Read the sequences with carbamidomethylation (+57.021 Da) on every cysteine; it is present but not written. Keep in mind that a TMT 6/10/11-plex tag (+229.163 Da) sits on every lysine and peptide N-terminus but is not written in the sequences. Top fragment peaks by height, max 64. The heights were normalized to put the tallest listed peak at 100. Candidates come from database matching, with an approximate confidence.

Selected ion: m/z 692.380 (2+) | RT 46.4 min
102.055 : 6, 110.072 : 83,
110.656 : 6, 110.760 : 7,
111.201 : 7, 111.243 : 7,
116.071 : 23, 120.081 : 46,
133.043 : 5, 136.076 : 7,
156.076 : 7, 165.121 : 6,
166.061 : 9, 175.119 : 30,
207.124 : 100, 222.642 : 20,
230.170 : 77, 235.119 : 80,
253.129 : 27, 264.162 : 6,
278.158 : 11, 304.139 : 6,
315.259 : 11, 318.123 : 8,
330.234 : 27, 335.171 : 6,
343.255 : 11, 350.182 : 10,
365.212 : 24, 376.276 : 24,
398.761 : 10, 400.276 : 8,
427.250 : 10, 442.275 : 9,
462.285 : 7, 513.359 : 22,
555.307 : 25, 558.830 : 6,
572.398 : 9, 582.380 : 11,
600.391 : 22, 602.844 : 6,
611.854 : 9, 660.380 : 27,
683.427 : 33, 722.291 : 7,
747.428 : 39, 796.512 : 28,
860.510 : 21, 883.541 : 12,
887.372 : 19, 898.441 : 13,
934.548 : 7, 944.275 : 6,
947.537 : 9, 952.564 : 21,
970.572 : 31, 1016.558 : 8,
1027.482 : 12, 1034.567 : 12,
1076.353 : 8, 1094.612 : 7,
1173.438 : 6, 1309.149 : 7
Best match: LGLSM[Oxidation]LSSPHP, 0.99
Mods: oxidation on M5; Elemental formula: C58[13C]4H103N14[15N]O18S; Calculated monoisotopic mass: 1382.7431 Da; Backbone bonds with an ion: 10 of 10; From protein: Transmembrane protein 14C (Tmem14c, F7FLK4); Taxon: Rattus norvegicus; Neutral mass: 1382.745 Da; Order not shown by the fragments: none
Fragment ions:
102.055 : 6 (none), 110.072 : 83 (imm H),
110.656 : 6 (none), 110.760 : 7 (none),
111.201 : 7 (none), 111.243 : 7 (none),
116.071 : 23 (y_1), 120.081 : 46 (none),
133.043 : 5 (none), 136.076 : 7 (none),
156.076 : 7 (none), 165.121 : 6 (none),
166.061 : 9 (none), 175.119 : 30 (none),
207.124 : 100 (none), 222.642 : 20 (none),
230.170 : 77 (whole tag), 235.119 : 80 (y_2-H2O),
253.129 : 27 (y_2), 264.162 : 6 (none),
278.158 : 11 (none), 304.139 : 6 (none),
315.259 : 11 (a_1), 318.123 : 8 (none),
330.234 : 27 (none), 335.171 : 6 (none),
343.255 : 11 (b_1), 350.182 : 10 (y_3),
365.212 : 24 (none), 376.276 : 24 (none),
398.761 : 10 (none), 400.276 : 8 (b_2),
427.250 : 10 (none), 442.275 : 9 (none),
462.285 : 7 (none), 513.359 : 22 (b_3),
555.307 : 25 (none), 558.830 : 6 (none),
572.398 : 9 (a_4), 582.380 : 11 (b_4-H2O),
600.391 : 22 (b_4), 602.844 : 6 (none),
611.854 : 9 (none), 660.380 : 27 (parent-CH4SO++),
683.427 : 33 (b_5-CH4SO), 722.291 : 7 (none),
747.428 : 39 (b_5), 796.512 : 28 (b_6-CH4SO),
860.510 : 21 (b_6), 883.541 : 12 (b_7-CH4SO),
887.372 : 19 (none), 898.441 : 13 (none),
934.548 : 7 (none), 944.275 : 6 (none),
947.537 : 9 (b_7), 952.564 : 21 (none),
970.572 : 31 (b_8-CH4SO), 1016.558 : 8 (b_8-H2O),
1027.482 : 12 (none), 1034.567 : 12 (b_8),
1076.353 : 8 (none), 1094.612 : 7 (none),
1173.438 : 6 (none), 1309.149 : 7 (none)

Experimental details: The sample material stems from Rattus norvegicus. Cleaved with trypsin. Note that the data were acquired on Q Exactive with HCD fragmentation.